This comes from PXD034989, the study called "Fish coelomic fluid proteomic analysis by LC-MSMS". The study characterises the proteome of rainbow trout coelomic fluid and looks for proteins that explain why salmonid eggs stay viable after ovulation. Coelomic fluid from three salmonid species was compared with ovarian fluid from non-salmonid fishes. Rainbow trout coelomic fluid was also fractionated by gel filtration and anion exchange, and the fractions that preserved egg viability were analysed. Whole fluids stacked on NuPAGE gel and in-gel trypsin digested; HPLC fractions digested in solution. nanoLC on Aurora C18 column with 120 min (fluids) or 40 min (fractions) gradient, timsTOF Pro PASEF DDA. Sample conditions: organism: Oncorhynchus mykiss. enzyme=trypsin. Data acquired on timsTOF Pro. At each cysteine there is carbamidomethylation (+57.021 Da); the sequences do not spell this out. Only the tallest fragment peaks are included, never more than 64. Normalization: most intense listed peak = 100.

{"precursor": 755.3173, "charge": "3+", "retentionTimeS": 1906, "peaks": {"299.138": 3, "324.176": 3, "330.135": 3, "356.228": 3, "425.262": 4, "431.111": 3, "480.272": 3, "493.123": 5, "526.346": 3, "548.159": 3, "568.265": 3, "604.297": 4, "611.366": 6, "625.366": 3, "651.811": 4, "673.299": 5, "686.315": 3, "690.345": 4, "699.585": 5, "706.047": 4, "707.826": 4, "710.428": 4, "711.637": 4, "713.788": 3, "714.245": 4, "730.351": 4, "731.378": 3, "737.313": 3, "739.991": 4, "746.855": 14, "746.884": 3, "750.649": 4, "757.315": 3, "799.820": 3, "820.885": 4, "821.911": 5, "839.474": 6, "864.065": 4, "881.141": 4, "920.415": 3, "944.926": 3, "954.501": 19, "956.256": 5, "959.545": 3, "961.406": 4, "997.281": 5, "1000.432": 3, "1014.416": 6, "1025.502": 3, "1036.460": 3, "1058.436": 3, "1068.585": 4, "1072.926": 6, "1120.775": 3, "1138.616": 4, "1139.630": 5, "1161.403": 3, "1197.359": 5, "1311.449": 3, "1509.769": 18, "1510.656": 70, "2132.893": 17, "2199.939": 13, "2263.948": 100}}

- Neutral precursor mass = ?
  Neutral mass: 2262.930 Da; formula: (m/z − 1.00728) × 3.

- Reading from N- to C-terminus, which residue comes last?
  R (arginine).

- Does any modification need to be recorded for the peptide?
  Yes. Modification(s): oxidation on M1.

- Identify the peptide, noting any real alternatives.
  M(ox)DDDMDEEEAIDEVSVHLR
ID confidence: very likely
Competing matches: none found

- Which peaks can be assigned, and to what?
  {"954.501": "y8+", "611.366": "y5+", "839.474": "y7+", "1197.359": "b10+", "493.123": "b4+", "997.281": "b8+", "1138.616": "y10+", "820.885": "y14++", "710.428": "y6+", "690.345": "y12-NH3++", "425.262": "y3+"}